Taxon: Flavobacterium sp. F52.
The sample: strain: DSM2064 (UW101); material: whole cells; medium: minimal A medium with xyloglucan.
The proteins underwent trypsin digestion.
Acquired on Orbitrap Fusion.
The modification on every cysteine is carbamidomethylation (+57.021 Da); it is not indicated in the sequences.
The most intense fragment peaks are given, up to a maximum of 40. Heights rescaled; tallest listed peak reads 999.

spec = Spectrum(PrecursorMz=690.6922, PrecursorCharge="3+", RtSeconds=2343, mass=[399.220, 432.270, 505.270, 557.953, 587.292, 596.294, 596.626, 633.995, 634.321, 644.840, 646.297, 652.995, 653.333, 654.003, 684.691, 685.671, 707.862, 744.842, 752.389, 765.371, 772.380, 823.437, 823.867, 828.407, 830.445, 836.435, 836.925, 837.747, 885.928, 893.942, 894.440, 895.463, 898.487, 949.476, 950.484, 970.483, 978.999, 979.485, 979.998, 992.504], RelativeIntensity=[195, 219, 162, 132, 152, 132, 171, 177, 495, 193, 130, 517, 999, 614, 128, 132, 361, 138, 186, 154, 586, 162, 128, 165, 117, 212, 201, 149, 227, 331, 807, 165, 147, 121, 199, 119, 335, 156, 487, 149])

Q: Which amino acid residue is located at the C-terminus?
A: Arginine [R].

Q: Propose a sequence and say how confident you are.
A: LGIDKEELYWYLDTRR 99%

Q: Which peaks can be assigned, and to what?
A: y3 = 432.270, y6 = 823.437, y7++ = 505.270, y10++ = 707.862, y11++ = 772.380, y12++ = 836.435, y13++ = 893.942, y13+++ = 596.294, y14++ = 950.484, y14+++ = 633.995, y15++ = 978.999, y15+++ = 652.995, b4 = 399.220, b8 = 898.487, y7-NH3 = 992.504, y9-H2O++ = 634.321, y15-NH3++ = 970.483, precursor-H2O+++ = 684.691, y13+++ 13C = 596.626, y15+++ 13C = 653.333